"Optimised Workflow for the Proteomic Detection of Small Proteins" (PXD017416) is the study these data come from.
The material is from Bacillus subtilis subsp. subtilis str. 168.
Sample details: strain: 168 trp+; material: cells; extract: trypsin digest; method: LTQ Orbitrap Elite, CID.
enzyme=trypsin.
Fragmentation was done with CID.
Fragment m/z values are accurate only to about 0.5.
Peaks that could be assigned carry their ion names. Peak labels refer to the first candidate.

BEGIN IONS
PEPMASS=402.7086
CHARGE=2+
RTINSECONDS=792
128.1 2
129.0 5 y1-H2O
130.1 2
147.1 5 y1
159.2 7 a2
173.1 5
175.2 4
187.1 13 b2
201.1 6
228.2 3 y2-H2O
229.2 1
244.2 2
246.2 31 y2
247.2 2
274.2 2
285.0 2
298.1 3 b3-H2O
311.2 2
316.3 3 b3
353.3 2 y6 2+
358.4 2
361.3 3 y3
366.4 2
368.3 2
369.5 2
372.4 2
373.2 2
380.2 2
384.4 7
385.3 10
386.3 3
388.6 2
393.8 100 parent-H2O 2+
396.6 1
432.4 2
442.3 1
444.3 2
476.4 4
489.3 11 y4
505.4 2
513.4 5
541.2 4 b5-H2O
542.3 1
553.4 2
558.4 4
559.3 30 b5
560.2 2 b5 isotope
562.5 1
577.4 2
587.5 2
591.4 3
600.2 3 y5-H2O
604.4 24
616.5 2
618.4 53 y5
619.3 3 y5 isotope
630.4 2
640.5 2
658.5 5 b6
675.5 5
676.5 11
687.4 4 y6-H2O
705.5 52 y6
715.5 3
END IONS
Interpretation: VSEQDVK (confident)
Precursor mass error: +0.2 ppm; Share of listed intensity explained: 71%; From protein: Signal recognition particle protein (ffh, P37105); Species: Bacillus subtilis; Precursor neutral mass: 803.403 Da